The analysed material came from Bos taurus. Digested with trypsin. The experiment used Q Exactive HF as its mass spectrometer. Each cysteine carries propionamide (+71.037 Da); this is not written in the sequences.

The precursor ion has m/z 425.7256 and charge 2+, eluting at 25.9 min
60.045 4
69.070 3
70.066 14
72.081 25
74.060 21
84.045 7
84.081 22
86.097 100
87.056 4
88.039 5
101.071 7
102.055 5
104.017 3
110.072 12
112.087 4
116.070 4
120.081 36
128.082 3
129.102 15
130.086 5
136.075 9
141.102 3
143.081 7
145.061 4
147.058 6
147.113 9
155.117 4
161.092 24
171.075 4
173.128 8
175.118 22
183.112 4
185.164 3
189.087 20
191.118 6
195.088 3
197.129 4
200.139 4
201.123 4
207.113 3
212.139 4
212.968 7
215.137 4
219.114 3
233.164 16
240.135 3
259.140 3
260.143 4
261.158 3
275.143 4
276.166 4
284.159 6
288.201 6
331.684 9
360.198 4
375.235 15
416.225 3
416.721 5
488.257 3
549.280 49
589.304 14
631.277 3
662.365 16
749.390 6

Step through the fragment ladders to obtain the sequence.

With m/z 425.7256 and charge 2+, the precursor has a neutral mass of 849.437 Da.

y ions, from the C-terminus, starting at water plus a proton (19.018):
y1 175.118: +156.100 = R
y2 276.166: +101.048 = T
y3 375.235: +99.069 = V
y4 549.280: +174.045 = C(+71.04)
y5 662.365: +113.085 = L/I
y6 749.390: +87.025 = S
Delta mass, final y ion to intact peptide (MH+): 101.05 = T

This spectrum was matched to TSICVTR, which has a computed mass of 849.438 Da. The steps do not tell L from I, so the letters chosen there are not shown by the ladders.

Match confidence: 99%
Fragment ions: [(175.118, "y1"), (276.166, "y2"), (375.235, "y3"), (549.280, "y4"), (275.143, "y4²⁺"), (662.365, "y5"), (331.684, "y5²⁺"), (749.390, "y6"), (189.087, "b2"), (259.140, "y2-NH3"), (171.075, "b2-H2O"), (284.159, "b3-H2O"), (74.060, "a1"), (161.092, "a2"), (416.721, "parent-H2O²⁺"), (173.128, "int(SI-CO)"), (183.112, "int(SI-H2O)"), (201.123, "int(SI)"), (60.045, "immonium S"), (72.081, "immonium V"), (86.097, "immonium L/I"), (112.087, "immonium R-NH3")]